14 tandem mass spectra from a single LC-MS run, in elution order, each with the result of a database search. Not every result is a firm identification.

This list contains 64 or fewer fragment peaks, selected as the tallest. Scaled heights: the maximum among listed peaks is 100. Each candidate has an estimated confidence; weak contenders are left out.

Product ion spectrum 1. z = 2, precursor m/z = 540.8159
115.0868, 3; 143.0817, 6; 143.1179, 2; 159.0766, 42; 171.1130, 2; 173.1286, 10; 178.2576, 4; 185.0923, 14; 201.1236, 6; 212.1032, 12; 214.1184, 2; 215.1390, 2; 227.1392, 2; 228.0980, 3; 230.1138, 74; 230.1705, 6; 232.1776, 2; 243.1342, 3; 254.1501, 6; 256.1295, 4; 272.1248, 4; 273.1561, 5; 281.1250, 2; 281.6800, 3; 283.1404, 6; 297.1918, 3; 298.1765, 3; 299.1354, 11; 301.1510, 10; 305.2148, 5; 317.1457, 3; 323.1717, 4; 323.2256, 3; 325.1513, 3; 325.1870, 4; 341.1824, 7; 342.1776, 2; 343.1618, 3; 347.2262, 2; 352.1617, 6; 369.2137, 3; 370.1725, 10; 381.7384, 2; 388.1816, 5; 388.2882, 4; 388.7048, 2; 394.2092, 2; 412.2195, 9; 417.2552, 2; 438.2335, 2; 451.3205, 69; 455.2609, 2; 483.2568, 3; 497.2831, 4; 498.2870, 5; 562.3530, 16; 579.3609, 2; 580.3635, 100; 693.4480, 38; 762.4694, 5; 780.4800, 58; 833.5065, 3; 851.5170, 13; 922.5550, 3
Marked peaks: y1 +K(+304.21) 451.3205 | y2 +E 580.3635 | y3 +L 693.4480 | y4 +S 780.4800 | y5 +A 851.5170 | y6 +A 922.5550 | b2 +SA 159.0766 | b3 +A 230.1138 | b4 +A 301.1510 | b5 +S 388.1816 | y2-H2O 562.3530 | y4-H2O 762.4694 | y4-H2O++ 381.7384 | y5-H2O 833.5065 | y5-H2O++ 417.2552 | b3-H2O 212.1032 | b4-H2O 283.1404 | b5-H2O 370.1725 | b6-H2O 483.2568 | a4 273.1561 | internal AA-CO 115.0868 | internal AA 143.0817 | internal SL-CO 173.1286 | internal SL 201.1236 | internal AAA 214.1184 | internal LE-CO 215.1390 | internal LE 243.1342 | whole tag 305.2148
Assignment: SAAASLEK(+304.21)
Match confidence: 99%
Other contenders: none in contention
Formula: C40[13C]7H82N10[15N]2O16; Theoretical neutral mass: 1079.6147 Da; Source protein: Titin (Ttn, A2ASS6); Location: 34800-34807

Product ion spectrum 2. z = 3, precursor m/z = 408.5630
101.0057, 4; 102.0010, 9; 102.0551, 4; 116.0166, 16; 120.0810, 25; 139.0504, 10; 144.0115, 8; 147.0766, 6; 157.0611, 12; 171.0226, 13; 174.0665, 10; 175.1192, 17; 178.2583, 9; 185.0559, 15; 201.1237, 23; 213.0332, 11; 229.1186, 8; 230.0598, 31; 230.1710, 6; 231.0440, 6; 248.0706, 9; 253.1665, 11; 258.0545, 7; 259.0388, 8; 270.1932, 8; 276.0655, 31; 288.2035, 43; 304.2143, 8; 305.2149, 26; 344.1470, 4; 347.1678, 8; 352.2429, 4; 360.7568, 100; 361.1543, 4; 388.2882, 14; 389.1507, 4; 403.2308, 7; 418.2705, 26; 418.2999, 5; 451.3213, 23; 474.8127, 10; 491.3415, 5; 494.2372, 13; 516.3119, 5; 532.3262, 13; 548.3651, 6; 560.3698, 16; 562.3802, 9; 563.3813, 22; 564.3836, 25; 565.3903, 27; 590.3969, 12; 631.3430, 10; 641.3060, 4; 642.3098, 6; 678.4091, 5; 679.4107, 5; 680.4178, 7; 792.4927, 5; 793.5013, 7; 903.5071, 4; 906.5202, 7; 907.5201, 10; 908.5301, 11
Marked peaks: y1 +K(+304.21) 451.3213 | y2++ +R 304.2143 | y3++ +I 360.7568 | y4++ +D 418.2705 | y5++ +I 474.8127 | y6++ +D 532.3262 | b2 +C(+57.02)D 276.0655 | b3 +I 389.1507 | y2-NH3 590.3969 | y3-NH3++ 352.2429 | b2-H2O 258.0545 | a2 248.0706 | a3 361.1543 | internal DID 344.1470 | whole tag 305.2149
Assignment: C(+57.02)DIDIRK(+304.21)
Match confidence: 99%
Other contenders: none in contention
Formula: C45[13C]7H91N13[15N]2O16S; Theoretical neutral mass: 1222.6664 Da

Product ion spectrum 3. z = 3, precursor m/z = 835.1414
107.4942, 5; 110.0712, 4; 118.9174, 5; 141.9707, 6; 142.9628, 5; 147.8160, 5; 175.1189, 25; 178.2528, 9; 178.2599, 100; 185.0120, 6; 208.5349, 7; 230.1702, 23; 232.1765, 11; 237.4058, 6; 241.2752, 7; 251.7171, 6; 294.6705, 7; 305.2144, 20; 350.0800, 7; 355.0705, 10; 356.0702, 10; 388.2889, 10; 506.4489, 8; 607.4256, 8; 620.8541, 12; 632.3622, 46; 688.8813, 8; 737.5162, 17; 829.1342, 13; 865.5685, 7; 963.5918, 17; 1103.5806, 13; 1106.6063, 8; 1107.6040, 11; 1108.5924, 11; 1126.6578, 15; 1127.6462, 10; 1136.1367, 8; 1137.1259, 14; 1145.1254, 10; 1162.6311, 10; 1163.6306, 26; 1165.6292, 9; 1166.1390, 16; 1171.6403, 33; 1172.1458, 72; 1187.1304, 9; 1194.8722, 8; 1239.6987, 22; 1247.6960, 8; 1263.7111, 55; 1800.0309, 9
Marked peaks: y1 +R 175.1189 | y2 +K(+304.21) 607.4256 | y5 +NEI 963.5918 | y6 +Y 1126.6578 | y7 +H 1263.7111 | y7++ 632.3622 | b1 +(+304.21)-K(+304.21) 737.5162 | b2 +Q 865.5685 | b5 +C(+57.02)VD 1239.6987 | b6++ +H 688.8813 | prec-NH3+++ 829.1342 | immonium H 110.0712 | whole tag 305.2144
Assignment: (+304.21)-K(+304.21)QC(+57.02)VDHYNEIK(+304.21)R picked at isotope +1
Match confidence: 99%
Other contenders: none in contention
Formula: C91[13C]21H183N25[15N]6O30S; Theoretical neutral mass: 2501.3994 Da; Source protein: NADH dehydrogenase [ubiquinone] 1 alpha subcomplex subunit 10, mitochondrial (Ndufa10, Q99LC3); Location: 181-192

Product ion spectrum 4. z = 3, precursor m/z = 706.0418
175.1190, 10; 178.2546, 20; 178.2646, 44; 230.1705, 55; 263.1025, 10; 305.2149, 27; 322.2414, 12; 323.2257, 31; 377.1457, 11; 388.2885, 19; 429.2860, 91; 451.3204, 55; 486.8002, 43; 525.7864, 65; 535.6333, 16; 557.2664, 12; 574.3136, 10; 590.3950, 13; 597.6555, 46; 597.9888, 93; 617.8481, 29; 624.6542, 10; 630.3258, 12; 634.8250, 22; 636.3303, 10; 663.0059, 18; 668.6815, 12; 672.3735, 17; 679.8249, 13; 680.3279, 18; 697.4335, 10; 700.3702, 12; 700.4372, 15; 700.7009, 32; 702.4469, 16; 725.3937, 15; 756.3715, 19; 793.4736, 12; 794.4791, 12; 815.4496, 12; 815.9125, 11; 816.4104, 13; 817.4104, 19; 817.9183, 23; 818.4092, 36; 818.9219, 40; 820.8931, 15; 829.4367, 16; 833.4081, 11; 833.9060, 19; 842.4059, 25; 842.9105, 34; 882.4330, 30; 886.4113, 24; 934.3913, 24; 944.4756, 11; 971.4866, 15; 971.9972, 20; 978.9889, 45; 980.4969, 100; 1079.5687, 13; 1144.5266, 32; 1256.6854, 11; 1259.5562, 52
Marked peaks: y1 +K(+304.21) 451.3204 | y4++ +IHR 429.2860 | y5++ +D 486.8002 | y7++ +FD 617.8481 | y12+++ 597.6555 | b8 882.4330 | b10 +FD 1144.5266 | b11 +D 1259.5562 | b14++ +IHR 833.4081 | y2-NH3 590.3950 | prec-NH3+++ 700.3702 | whole tag 305.2149 | y12+++ isotope 597.9888 | b14++ isotope 833.9060
Assignment: IPDGERVDFDDIHRK(+304.21)
Match confidence: 45%
Other contenders: none of these, probability 55%

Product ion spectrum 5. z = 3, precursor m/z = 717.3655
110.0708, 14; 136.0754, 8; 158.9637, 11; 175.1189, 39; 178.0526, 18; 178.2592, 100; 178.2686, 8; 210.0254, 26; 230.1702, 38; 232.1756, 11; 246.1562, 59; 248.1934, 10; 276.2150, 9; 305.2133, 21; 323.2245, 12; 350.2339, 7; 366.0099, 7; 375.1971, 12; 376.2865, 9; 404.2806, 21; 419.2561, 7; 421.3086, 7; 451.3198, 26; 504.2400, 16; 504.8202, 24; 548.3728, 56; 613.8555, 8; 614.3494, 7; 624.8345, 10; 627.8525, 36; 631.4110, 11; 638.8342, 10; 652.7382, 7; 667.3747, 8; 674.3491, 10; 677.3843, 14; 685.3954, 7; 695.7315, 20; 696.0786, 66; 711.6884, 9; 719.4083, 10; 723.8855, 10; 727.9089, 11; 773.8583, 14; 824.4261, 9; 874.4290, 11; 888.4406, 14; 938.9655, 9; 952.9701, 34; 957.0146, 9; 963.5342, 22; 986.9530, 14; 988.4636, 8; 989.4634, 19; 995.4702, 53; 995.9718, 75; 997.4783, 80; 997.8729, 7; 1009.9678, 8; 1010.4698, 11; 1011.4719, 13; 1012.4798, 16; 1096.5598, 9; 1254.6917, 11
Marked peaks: y1 +R 175.1189 | y2 +A 246.1562 | y3 +E 375.1971 | y4 +E 504.2400 | y8 874.4290 | y9 +H 1011.4719 | b9++ 638.8342 | b10++ +A 674.3491 | b11++ +V 723.8855 | b14++ +AEE 888.4406 | b15++ +E 952.9701 | prec-NH3+++ 711.6884 | immonium H 110.0708 | whole tag 305.2133 | y9 isotope 1012.4798
Assignment: (+304.21)-GIEQAVQSHAVAEEEAR with a sodium ion in place of a proton (+21.982 Da); the site is not settled
Match confidence: 90%
Other contenders: none in contention
Source protein: MICOS complex subunit Mic60 (Immt, Q8CAQ8); Location: 547-563

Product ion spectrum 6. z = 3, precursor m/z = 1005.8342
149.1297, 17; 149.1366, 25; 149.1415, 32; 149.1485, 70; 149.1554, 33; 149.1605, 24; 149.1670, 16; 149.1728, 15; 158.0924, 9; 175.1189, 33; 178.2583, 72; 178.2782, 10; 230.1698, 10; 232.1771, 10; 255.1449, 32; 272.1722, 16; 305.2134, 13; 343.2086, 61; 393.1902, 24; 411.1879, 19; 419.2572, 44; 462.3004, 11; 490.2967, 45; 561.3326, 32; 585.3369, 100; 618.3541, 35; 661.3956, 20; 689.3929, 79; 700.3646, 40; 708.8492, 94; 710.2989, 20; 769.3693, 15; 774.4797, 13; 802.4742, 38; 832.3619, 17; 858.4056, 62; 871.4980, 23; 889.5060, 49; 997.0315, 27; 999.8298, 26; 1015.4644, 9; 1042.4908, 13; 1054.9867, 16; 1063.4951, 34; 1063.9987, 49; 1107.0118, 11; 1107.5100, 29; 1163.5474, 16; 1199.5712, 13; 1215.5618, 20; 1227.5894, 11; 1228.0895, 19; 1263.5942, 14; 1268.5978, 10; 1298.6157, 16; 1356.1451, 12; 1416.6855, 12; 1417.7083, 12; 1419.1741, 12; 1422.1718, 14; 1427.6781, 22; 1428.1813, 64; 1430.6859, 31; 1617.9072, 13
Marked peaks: y1 +R 175.1189 | y2 +P 272.1722 | y3 +A 343.2086 | y5 +LE 585.3369 | y6 +D 700.3646 | y12 1416.6855 | y12++ 708.8492 | y15++ +PSD 858.4056 | y19++ 1063.4951 | y20++ +S 1107.0118 | y21++ +I 1163.5474 | y23++ +GA 1227.5894 | y25++ +AA 1298.6157 | b1 +(+304.21)-N 419.2572 | b2 +A 490.2967 | b3 +A 561.3326 | b4 +G 618.3541 | b5 +A 689.3929 | b6 +I 802.4742 | b7 +S 889.5060 | y1-NH3 158.0924 | y2-NH3 255.1449 | y19-NH3++ 1054.9867 | b7-H2O 871.4980 | a2 462.3004 | a5 661.3956 | a6 774.4797 | prec-NH3+++ 999.8298 | internal PPSE 411.1879 | whole tag 305.2134 | y19++ isotope 1063.9987 | y20++ isotope 1107.5100 | y23++ isotope 1228.0895
Assignment: (+304.21)-NAAGAISPPSEPSDAITC(+57.02)RDDLEAPR picked at isotope +1
Match confidence: 99%
Other contenders: none in contention
Formula: C119[13C]7H205N35[15N]2O46S; Theoretical neutral mass: 3013.4736 Da; Source protein: Titin (Ttn, A2ASS6); Location: 23224-23249

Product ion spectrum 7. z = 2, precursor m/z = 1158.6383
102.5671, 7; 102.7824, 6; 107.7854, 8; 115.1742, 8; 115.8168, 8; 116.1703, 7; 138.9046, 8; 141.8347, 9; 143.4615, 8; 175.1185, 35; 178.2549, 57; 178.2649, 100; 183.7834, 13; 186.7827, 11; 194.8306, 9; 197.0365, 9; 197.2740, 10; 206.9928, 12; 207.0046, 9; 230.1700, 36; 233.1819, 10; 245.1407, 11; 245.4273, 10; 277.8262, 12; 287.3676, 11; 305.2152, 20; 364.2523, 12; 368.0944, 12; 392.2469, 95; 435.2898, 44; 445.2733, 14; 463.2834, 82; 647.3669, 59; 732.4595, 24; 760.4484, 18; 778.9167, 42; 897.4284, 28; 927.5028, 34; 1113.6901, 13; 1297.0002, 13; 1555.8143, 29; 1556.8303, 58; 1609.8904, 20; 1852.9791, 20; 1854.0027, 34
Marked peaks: y1 +R 175.1185 | y7 897.4284 | y10 +PK(+304.21)E 1555.8143 | y13 +PSI 1852.9791 | b1 +(+304.21)-S 392.2469 | b2 +A 463.2834 | b4 +PS 647.3669 | b5 +I 760.4484 | b2-H2O 445.2733 | a1 364.2523 | a2 435.2898 | a5 732.4595 | whole tag 305.2152 | y10 isotope 1556.8303
Assignment: (+304.21)-SAPSIPK(+304.21)ENFSC(+57.02)LTR picked at isotope +1
Match confidence: 80%
Other contenders: none of these, probability 20%

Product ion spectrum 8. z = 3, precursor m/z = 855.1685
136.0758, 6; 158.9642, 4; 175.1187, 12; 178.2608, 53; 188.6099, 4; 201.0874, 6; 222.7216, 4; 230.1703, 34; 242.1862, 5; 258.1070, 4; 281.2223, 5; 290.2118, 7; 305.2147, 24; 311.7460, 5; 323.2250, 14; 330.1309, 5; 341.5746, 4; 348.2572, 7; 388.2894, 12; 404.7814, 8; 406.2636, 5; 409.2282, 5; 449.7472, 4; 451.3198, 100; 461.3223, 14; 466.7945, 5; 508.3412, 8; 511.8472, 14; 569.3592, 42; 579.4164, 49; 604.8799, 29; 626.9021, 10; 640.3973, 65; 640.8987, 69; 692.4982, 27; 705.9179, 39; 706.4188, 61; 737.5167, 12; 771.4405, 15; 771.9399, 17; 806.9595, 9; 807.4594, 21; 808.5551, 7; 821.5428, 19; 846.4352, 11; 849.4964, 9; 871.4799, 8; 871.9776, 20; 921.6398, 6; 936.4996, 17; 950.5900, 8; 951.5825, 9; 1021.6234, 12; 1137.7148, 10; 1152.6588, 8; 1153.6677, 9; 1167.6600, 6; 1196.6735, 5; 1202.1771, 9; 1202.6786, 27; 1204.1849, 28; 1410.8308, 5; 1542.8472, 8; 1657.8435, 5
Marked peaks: none made
Assignment: no confident match

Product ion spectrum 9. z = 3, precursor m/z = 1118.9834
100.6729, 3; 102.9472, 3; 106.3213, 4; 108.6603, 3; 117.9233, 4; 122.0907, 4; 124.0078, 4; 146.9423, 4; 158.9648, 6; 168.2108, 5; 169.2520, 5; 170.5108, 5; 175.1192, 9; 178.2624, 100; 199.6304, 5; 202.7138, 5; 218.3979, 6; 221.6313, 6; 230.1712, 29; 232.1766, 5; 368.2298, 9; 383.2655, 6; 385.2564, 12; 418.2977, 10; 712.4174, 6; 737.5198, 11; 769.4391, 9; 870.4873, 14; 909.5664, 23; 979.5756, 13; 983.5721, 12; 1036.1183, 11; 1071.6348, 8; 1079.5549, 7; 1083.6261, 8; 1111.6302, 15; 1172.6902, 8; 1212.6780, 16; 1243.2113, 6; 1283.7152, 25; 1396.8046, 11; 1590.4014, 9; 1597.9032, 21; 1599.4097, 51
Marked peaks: y1 +R 175.1192 | y3 +PI 385.2564 | y6 +PVM 712.4174 | y7 +G 769.4391 | y8 +T 870.4873 | y9 +L 983.5721 | y10 +Q 1111.6302 | y11 +T 1212.6780 | y13 +LA 1396.8046 | b1 +(+304.21)-K(+304.21) 737.5198 | b3 +GD 909.5664 | b5 +SS 1083.6261 | b7 +AE 1283.7152 | b10++ +ELK(+304.21) 979.5756 | b11++ +L 1036.1183 | b12++ +A 1071.6348 | b22++ 1590.4014 | y3-NH3 368.2298
Assignment: (+304.21)-K(+304.21)GDSSAEELK(+304.21)LATQLTGPVMPIR picked at isotope +1
Match confidence: 99%
Other contenders: none in contention
Formula: C129[13C]21H256N32[15N]6O44S; Theoretical neutral mass: 3352.9210 Da; Source protein: Large ribosomal subunit protein eL13 (Rpl13, P47963); Location: 136-158

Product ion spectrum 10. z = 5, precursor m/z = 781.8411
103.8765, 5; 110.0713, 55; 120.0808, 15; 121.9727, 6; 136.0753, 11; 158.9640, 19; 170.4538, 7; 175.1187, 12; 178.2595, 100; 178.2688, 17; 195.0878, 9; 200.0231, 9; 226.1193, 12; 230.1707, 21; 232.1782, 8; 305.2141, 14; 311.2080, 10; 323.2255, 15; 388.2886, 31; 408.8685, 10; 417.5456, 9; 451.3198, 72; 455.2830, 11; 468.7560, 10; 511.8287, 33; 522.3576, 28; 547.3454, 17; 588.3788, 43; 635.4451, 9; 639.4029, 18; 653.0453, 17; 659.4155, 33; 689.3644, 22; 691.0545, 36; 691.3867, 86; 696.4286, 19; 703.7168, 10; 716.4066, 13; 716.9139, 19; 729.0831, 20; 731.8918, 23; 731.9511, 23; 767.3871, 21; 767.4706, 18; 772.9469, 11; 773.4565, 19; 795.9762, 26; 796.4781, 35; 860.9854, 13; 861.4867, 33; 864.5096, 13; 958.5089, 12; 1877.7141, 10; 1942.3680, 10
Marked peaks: y1 +K(+304.21) 451.3198 | y2 +H 588.3788 | y3 +A 659.4155 | y4 +H 796.4781 | y5++ +L 455.2830 | y14++ 860.9854 | b4++ 511.8287 | b5++ +A 547.3454 | b7++ +LA 639.4029 | b8++ +N 696.4286 | b9++ +A 731.9511 | b10++ +A 767.4706 | b11++ +G 795.9762 | b12++ +H 864.5096 | b15+++ +LDD 691.0545 | internal PGA 226.1193 | immonium H 110.0713 | whole tag 305.2141 | b15+++ isotope 691.3867 | y14++ isotope 861.4867
Assignment: (+304.21)-K(+304.21)VADALANAAGHLDDLPGALSALSDLHAHK(+304.21) picked at isotope +1
Match confidence: 90%
Other contenders: none in contention
Formula: C154[13C]21H286N42[15N]6O51; Theoretical neutral mass: 3903.1788 Da

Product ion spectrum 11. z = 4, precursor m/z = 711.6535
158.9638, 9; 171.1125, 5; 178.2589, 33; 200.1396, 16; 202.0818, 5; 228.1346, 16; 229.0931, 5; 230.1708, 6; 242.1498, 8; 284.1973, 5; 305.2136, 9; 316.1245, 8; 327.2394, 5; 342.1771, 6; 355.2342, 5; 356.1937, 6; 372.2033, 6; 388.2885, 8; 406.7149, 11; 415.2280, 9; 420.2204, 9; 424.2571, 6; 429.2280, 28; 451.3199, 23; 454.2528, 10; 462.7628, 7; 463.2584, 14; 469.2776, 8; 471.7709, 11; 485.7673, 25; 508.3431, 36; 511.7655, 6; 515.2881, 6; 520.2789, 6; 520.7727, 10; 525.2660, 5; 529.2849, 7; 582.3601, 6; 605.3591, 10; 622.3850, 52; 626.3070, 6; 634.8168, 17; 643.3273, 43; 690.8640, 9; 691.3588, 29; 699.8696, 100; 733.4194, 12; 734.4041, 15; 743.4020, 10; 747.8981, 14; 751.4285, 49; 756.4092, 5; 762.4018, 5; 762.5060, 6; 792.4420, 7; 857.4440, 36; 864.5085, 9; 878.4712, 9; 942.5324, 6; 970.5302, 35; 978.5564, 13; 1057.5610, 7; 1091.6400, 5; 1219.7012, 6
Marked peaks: y1 +K(+304.21) 451.3199 | y2 +G 508.3431 | y3 +N 622.3850 | y4 +E 751.4285 | y5 +I 864.5085 | y6 +N 978.5564 | y7 +I 1091.6400 | y9 +GA 1219.7012 | b2 +(+304.21)-GH(+15.99) 515.2881 | b4 +LD 743.4020 | b4++ 372.2033 | b5 +N 857.4440 | b5++ 429.2280 | b6 +I 970.5302 | b6++ 485.7673 | b7 +S 1057.5610 | b7++ 529.2849 | b9++ +NN 643.3273 | b10++ +L 699.8696 | b11++ +L 756.4092 | y3-NH3 605.3591 | y4-H2O 733.4194 | y4-NH3 734.4041 | b5-H2O++ 420.2204 | b7-H2O++ 520.2789 | b7-NH3++ 520.7727 | b9-NH3++ 634.8168 | b10-H2O++ 690.8640 | b10-NH3++ 691.3588 | b11-NH3++ 747.8981 | a6 942.5324 | internal IG 171.1125 | internal NI-CO 200.1396 | internal SN 202.0818 | internal NI 228.1346 | internal NN 229.0931 | internal IGA 242.1498 | internal LIG 284.1973 | internal SNN 316.1245 | internal NNL 342.1771 | internal LIGA 355.2342 | internal GAIN 356.1937 | whole tag 305.2136
Assignment: (+304.21)-GH(+15.99)LDNISNNLLIGAINIENGK(+304.21)
Match confidence: 75%
Other contenders: none of these, probability 25%

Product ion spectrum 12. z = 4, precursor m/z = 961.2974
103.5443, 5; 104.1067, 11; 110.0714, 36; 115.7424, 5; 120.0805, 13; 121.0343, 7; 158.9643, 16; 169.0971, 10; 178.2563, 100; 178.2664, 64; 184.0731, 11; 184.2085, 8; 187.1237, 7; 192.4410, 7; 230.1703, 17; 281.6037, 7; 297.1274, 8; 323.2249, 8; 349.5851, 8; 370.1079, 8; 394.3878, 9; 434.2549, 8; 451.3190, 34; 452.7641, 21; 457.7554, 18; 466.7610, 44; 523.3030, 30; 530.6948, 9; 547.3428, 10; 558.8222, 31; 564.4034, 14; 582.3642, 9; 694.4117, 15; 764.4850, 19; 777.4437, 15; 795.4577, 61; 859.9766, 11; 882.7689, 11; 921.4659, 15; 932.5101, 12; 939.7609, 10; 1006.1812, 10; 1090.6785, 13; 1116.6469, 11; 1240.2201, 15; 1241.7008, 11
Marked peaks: y1 +K(+304.21) 451.3190 | y2 +L 564.4034 | y4 +EA 764.4850 | y7 +LNV 1090.6785 | b1 +(+304.21)-E 434.2549 | b2 +I 547.3428 | b3 +F 694.4117 | b4 +T 795.4577 | b5 +H 932.5101 | b5++ 466.7610 | b6++ +L 523.3030 | b7 +A 1116.6469 | b7++ 558.8222 | b4-H2O 777.4437 | b5-H2O++ 457.7554 | internal AP 169.0971 | immonium H 110.0714 | immonium F 120.0805
Assignment: (+304.21)-EIFTHLAPFSEVSDDGGK(+304.21)VILNVEALK(+304.21) picked at isotope +1
Match confidence: 90%
Other contenders: none in contention
Formula: C157[13C]21H285N35[15N]6O51; Theoretical neutral mass: 3840.1495 Da; Source protein: DENN domain-containing protein 10 (Dennd10, Q9D8N2); Location: 307-333

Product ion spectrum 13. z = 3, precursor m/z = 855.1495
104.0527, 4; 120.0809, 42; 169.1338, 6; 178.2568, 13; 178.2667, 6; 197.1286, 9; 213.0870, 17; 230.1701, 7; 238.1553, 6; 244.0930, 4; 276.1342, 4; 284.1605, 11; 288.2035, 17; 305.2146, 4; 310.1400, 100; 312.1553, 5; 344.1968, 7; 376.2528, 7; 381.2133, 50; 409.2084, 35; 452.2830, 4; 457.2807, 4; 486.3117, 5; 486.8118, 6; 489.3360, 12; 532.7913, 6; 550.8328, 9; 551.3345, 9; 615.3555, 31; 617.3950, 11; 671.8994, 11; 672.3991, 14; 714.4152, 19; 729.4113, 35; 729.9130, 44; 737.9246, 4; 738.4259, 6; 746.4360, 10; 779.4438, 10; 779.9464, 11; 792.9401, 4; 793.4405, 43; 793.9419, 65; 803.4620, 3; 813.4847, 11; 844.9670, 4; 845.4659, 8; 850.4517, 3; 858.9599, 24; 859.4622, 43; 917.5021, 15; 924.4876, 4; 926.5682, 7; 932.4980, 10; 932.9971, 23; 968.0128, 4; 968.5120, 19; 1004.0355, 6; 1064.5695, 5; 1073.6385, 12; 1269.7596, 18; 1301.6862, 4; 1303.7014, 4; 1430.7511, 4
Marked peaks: y2 +LR 288.2035 | y6 714.4152 | y7 +V 813.4847 | y8 +I 926.5682 | y9 +F 1073.6385 | y11 +PV 1269.7596 | b1 +(+304.21)-A 376.2528 | b2 +L 489.3360 | b3 +Q 617.3950 | b4 +E 746.4360 | b5 +G 803.4620 | b6 +N 917.5021 | b7 +F 1064.5695 | b4-NH3 729.4113 | internal PVF 344.1968 | internal PVFI 457.2807 | immonium F 120.0809 | whole tag 305.2146
Assignment: (+304.21)-ALQEGNFQTPVFIVPLTDLR picked at isotope +1
Match confidence: 99%
Other contenders: none in contention
Formula: C112[13C]7H189N27[15N]2O33; Theoretical neutral mass: 2561.4178 Da; Source protein: Apolipoprotein B-100 (Apob, E9Q414); Location: 2600-2619

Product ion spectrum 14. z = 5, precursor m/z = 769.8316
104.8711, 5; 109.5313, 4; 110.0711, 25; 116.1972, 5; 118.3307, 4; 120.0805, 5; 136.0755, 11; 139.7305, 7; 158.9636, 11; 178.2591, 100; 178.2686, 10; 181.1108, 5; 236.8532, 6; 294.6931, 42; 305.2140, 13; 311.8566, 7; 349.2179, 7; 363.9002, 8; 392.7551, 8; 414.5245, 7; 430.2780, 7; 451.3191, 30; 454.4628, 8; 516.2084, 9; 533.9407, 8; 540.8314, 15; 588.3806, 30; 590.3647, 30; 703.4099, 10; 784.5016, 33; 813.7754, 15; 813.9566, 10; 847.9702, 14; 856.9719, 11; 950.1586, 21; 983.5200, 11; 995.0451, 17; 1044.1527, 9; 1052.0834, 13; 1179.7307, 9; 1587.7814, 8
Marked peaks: y1 +K(+304.21) 451.3191 | y2 +H 588.3806 | y2++ 294.6931 | y4 +PV 784.5016 | y4++ 392.7551 | b4++ 540.8314 | b5 +V 1179.7307 | b5++ 590.3647 | b7++ +PE 703.4099 | b10++ +GYS 856.9719 | b12++ +LY 995.0451 | b16+++ 813.7754 | b19+++ +FFD 950.1586 | b10-H2O++ 847.9702 | immonium H 110.0711 | immonium F 120.0805 | immonium Y 136.0755 | whole tag 305.2140
Assignment: (+304.21)-DLK(+304.21)DVPEGYSLYLAHEFFDVLPVHK(+304.21) picked at isotope +1
Match confidence: 90%
Other contenders: none in contention
Formula: C163[13C]21H278N34[15N]6O48; Theoretical neutral mass: 3843.1069 Da; Source protein: Protein arginine methyltransferase NDUFAF7, mitochondrial (Ndufaf7, Q9CWG8); Location: 196-220

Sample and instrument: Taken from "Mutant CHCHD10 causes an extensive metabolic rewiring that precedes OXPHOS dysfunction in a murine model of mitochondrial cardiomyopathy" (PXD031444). This sample is of Mus musculus origin. Sample conditions: material: heart. Enzyme: trypsin. MS instrument: Orbitrap Fusion Lumos | fragmentation: HCD.